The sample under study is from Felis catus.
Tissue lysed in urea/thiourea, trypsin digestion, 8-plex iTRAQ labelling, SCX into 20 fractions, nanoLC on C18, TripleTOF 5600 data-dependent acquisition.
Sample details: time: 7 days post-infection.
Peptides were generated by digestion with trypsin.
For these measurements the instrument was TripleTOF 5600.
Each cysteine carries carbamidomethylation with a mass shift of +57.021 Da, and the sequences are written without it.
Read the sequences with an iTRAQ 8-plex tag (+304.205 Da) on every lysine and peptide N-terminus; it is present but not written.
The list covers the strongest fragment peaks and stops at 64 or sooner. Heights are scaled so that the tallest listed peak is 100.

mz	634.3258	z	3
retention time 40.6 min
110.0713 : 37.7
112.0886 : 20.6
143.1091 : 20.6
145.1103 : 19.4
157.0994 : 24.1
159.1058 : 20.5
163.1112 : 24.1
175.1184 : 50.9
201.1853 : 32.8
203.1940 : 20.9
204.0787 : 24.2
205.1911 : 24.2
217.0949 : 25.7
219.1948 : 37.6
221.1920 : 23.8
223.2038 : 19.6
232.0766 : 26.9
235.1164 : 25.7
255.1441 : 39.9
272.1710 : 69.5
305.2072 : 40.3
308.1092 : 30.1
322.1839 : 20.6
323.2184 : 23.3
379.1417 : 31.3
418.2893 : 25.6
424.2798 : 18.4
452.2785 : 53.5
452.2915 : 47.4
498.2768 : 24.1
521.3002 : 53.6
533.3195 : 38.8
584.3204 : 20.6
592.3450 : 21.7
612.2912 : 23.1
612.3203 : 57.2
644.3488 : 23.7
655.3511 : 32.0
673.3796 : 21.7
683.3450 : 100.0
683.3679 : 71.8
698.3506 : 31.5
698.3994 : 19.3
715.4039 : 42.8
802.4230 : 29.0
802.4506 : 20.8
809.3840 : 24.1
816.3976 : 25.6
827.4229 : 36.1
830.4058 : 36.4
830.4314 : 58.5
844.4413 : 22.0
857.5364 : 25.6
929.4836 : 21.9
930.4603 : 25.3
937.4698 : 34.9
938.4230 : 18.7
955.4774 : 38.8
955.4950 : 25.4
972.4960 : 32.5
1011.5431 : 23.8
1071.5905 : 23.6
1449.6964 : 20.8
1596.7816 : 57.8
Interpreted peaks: y1+ (175.1184) | y2+ (272.1710) | y5+ (644.3488) | y7+ (844.4413) | y8+ (972.4960) | y12+ (1449.6964) | b1+ (452.2785) | b2+ (612.3203) | b3+ (683.3450) | b4+ (830.4058) | b5+ (929.4836) | y2-NH3+ (255.1441) | y4-NH3+ (498.2768) | y6-NH3+ (698.3506) | y8-NH3+ (955.4774) | a1+ (424.2798) | a2+ (584.3204) | a3+ (655.3511) | a4+ (802.4230) | internal CAF (379.1417)
Hits:
* FCAFVQEAESRPR, probability 99%
Mods: only the fixed ones; Bond coverage: 9 of 12; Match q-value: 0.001; From protein: Rho guanine nucleotide exchange factor 1 (ARHGEF1, A0ABI7ZHQ3); Location: 616-628; Residues the ladder does not order: E7-A8, E9-R11